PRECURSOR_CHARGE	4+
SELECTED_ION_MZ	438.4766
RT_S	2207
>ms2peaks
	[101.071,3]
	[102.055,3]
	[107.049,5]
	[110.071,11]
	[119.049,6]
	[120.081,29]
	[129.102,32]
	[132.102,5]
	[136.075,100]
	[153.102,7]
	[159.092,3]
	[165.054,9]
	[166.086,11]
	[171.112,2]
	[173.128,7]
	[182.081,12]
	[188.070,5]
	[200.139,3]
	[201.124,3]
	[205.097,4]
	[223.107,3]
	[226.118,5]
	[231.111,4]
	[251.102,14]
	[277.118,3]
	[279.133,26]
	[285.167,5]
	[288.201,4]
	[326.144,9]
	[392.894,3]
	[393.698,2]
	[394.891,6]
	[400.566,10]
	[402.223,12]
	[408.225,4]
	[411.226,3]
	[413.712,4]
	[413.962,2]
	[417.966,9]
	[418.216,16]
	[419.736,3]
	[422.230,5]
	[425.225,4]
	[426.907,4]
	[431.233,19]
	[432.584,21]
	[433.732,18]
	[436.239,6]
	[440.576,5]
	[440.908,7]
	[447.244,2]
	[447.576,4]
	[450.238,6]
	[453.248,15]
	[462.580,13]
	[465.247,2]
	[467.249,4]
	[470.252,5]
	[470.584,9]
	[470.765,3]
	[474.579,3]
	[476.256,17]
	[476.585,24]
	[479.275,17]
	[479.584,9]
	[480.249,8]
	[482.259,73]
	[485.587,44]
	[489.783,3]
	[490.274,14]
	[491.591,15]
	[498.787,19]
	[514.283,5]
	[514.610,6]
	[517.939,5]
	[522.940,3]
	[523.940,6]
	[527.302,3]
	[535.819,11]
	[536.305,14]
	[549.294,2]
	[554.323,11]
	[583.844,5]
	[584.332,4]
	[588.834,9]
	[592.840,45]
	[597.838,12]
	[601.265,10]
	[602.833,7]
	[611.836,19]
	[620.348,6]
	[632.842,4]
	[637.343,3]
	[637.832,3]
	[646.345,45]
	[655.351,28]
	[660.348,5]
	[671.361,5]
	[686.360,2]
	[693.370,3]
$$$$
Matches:
- QRQRPAEIKDYSPY - very strong, 99%
Mods: none
Backbone bonds with an ion: 8 of 13
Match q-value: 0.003
Protein: Keratin, type I cytoskeletal 14 (KRT14, P02533)
Position in protein: 152-165
Protein's organism: Homo sapiens
Precursor neutral mass: 1749.877 Da
Residues whose order the peaks leave open: Q1-R2, Q3-E7
Fragment annotation:
136.075,imm(Y)
279.133,y2
611.836,b10++
433.732,b7++
491.591,b12+++
490.274,b8++
462.580,b11+++
182.081,y1
554.323,b9++
602.833,b10-H2O++
523.940,b13+++
285.167,b2
408.225,b10+++
101.071,a1
102.055,imm(E)
693.370,b11++

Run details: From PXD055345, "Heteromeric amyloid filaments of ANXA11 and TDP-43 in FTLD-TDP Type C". Species sampled: Homo sapiens. Recorded for this sample: material: prefrontal cortex, sarkosyl-insoluble filament extract; clinical group: FTLD-TDP type C; extract: sarkosyl-insoluble, chymotrypsin digest; fraction: 3. The digest was prepared with chymotrypsin. Mass spectrometer: Q Exactive Plus. Fragmentation method: HCD.